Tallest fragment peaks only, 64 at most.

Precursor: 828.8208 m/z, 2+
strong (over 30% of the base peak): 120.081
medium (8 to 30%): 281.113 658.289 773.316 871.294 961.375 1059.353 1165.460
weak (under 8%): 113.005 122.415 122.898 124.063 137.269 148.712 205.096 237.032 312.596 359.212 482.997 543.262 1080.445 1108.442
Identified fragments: 281.113 (y2); 359.212 (b1); 871.294 (b5); 1059.353 (b7); 543.262 (b3-98); 658.289 (b4-98); 773.316 (b5-98); 961.375 (b7-98); 1108.442 (b8-98); 1165.460 (b9-98); 205.096 (internal GF); 120.081 (imm(F))
Peptide: [TMT6plex]-ES[Phospho]DDDMGFGLFD
How sure: secure, 99%
Calculated monoisotopic mass: 1655.6265 Da | Intensity explained: 83% | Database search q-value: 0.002

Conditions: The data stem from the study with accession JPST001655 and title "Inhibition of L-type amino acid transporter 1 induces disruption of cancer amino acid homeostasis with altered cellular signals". The sample comes from Homo sapiens. The sample: material: biliary tract cancer cells; strain: KKU-100; time: 30 min; extract: Fe(III)-IMAC phosphopeptide enrichment. Peptides were produced with trypsin as the protease. Source instrument: Q Exactive.